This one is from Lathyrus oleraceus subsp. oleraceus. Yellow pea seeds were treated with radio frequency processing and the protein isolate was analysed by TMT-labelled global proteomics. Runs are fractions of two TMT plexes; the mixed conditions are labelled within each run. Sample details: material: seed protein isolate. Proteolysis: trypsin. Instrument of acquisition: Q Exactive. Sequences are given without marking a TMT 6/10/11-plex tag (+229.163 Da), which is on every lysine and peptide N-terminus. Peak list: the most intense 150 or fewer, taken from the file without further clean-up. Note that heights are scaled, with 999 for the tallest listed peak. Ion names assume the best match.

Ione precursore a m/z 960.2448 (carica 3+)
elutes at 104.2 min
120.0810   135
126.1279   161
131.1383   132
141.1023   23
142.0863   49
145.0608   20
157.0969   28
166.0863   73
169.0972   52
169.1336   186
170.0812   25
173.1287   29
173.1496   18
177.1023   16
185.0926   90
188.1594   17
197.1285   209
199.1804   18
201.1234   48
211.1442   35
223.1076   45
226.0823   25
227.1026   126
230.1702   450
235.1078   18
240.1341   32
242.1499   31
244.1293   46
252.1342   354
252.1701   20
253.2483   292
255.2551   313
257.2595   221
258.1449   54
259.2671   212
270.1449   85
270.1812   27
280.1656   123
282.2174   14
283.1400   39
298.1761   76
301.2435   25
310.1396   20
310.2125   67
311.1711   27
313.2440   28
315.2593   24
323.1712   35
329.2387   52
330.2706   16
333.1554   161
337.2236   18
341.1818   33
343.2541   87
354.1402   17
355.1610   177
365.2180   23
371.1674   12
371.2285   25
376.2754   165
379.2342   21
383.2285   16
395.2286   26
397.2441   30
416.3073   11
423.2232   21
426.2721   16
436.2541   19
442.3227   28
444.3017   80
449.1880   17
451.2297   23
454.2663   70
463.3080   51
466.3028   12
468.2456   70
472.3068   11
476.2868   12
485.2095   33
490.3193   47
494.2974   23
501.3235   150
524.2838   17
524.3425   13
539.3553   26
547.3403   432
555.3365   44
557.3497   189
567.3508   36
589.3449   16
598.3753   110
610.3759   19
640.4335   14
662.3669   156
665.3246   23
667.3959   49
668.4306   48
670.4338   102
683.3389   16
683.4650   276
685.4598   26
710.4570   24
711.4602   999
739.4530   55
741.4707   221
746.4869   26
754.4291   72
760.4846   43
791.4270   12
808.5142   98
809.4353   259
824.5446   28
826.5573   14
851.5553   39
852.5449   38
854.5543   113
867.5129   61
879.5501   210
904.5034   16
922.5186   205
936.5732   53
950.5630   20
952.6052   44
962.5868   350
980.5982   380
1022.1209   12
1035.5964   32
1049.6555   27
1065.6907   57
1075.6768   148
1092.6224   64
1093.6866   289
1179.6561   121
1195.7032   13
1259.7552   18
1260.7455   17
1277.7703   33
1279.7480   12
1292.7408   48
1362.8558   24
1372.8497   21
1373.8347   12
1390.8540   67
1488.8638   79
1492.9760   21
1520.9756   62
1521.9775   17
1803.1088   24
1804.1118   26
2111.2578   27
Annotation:
Imm-F 120.0810
tag reporter 126.1279
tag reporter 131.1383
internal PA-CO 141.1023
internal SG 145.0608
internal PS-CO 157.0969
internal PA 169.0972
internal PV-CO 169.1336
internal SL-CO 173.1287
internal PS 185.0926
internal PV 197.1285
internal SL 201.1234
internal PL 211.1442
intact tag 230.1702
internal ISG-H2O 240.1341
internal PAT-H2O 252.1342
internal ISG 258.1449
internal PAT 270.1449
internal LPS-H2O 280.1656
internal LPS 298.1761
internal LPV 310.2125
a1 315.2593
y4-NH3++ 323.1712
b1 343.2541
internal GPLP 365.2180
internal ISGI 371.2285
y1 376.2754
internal PLPA 379.2342
internal LPAT 383.2285
internal PSLP 395.2286
internal SLPV 397.2441
a2 416.3073
b2 444.3017
internal PVISG 454.2663
y2-H2O 472.3068
y2 490.3193
internal PSLPV 494.2974
b3 501.3235
y3 547.3403
internal PVISGI 567.3508
b4 598.3753
y4 662.3669
a5 683.4650
b5 711.4602
y5-H2O 791.4270
b6 808.5142
y5 809.4353
a7 851.5553
b7 879.5501
y6-H2O 904.5034
y6 922.5186
a8 952.6052
b8-H2O 962.5868
b8 980.5982
y7 1035.5964
a9 1065.6907
b9-H2O 1075.6768
y8 1092.6224
b9 1093.6866
y9 1179.6561
b11-H2O 1259.7552
b11 1277.7703
y10 1292.7408
a12 1362.8558
b12-H2O 1372.8497
b12 1390.8540
y12 1488.8638
Proposed sequence: LTGPLPATLPSLPVISGIIFDGNK [99%]
Molecular formula: C129[13C]8H226N28[15N]2O36
Theoretical neutral mass: 2877.6985 Da
Bond coverage: 21 of 23
From protein: Leucine-rich repeat-containing N-terminal plant-type domain-containing protein (KIW84_072468, A0A9D4VMD1)
Location: 160-183
Protein's organism: Pisum sativum